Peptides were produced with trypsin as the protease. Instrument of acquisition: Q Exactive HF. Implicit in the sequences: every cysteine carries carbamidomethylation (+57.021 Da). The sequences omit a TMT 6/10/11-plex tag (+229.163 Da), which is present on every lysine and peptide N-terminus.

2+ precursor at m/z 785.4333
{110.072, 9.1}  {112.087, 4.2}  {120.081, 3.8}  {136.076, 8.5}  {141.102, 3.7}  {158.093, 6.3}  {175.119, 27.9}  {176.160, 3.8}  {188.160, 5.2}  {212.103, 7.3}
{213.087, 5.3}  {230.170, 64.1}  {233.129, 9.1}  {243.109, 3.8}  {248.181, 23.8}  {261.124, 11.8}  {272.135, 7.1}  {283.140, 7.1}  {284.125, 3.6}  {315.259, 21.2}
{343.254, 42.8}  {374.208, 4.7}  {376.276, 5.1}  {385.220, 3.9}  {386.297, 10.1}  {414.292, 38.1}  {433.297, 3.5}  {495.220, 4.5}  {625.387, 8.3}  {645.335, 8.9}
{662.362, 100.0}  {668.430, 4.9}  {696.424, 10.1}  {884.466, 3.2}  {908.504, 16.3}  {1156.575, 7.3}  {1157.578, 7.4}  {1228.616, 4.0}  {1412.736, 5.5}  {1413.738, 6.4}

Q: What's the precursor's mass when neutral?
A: 1568.852 Da, where the mass equals 2 times (m/z − 1.00728).

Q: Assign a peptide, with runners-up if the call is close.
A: LAPNAPDPYLNR
Confidence: almost certain
Next best: none in contention

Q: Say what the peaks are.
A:
| m/z | ion |
|---|---|
| 112.09 | immonium R-NH3 |
| 136.08 | immonium Y |
| 158.09 | y1-NH3 |
| 175.12 | y1 |
| 212.10 | int PN |
| 213.09 | int PD |
| 230.17 | whole tag |
| 233.13 | int PY-CO |
| 261.12 | int PY |
| 272.14 | y2-NH3 |
| 283.14 | int APN |
| 284.13 | int APD |
| 315.26 | a1 |
| 343.25 | b1 |
| 374.21 | int PYL |
| 385.22 | y3-NH3 |
| 386.30 | a2 |
| 414.29 | b2 |
| 495.22 | int PNAPD |
| 625.39 | b4 |
| 645.34 | y5-NH3 |
| 662.36 | y5 |
| 668.43 | a5 |
| 696.42 | b5 |
| 908.50 | b7 |
| 1156.58 | y10 |
| 1157.58 | y10 M+1 |

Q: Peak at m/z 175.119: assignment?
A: The peak at m/z 175.119 belongs to y1, i.e. the last residue (R), charge 1+.

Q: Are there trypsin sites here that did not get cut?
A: No missed sites.

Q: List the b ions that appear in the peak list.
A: b1, b2, b4, b5 and b7.

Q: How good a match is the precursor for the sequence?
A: The mass error is +0.4 ppm, as the calculated m/z is 785.4330.